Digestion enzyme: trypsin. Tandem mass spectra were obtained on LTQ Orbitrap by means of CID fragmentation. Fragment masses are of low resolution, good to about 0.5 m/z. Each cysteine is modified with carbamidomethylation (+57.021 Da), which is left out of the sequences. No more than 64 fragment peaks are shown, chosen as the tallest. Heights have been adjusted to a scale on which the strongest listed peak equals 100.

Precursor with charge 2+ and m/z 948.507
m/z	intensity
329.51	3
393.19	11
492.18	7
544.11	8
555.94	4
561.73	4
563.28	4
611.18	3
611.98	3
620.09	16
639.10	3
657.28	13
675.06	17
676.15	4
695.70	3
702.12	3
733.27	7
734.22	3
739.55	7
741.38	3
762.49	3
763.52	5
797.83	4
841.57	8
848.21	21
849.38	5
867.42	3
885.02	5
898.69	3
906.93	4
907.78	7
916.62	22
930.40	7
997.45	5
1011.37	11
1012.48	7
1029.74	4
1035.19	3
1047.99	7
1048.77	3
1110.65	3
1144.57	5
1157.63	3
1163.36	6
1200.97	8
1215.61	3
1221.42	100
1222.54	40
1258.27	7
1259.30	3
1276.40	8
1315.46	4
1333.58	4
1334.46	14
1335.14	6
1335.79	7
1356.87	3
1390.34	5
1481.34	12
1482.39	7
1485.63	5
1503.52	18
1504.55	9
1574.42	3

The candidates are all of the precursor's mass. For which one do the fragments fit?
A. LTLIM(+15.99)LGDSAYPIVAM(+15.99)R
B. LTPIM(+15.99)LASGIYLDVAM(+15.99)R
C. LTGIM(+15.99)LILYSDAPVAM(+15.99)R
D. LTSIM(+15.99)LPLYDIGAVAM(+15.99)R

D, which is LTSIM(+15.99)LPLYDIGAVAM(+15.99)R. b and y ion matches: 6 for A, 5 for B, 5 for C and 22 for D.

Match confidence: very high, 99%
What each peak is:
- y3, 393.19
- y4, 492.18
- b5-H2O, 544.11
- y5, 563.28
- y11 2+, 611.18
- y6, 620.09
- b6-H2O, 657.28
- b6, 675.06
- b6 isotope, 676.15
- y7, 733.27
- y7 isotope, 734.22
- y13 2+, 741.38
- y14 2+, 797.83
- y8, 848.21
- y8 isotope, 849.38
- b8-H2O, 867.42
- y9, 1011.37
- y9 isotope, 1012.48
- b10, 1163.36
- y11, 1221.42
- y11 isotope, 1222.54
- b11, 1276.40
- b12-H2O, 1315.46
- b12, 1333.58
- y12, 1334.46
- y13, 1481.34
- y13 isotope, 1482.39
- b14-H2O, 1485.63
- b14, 1503.52
- b14 isotope, 1504.55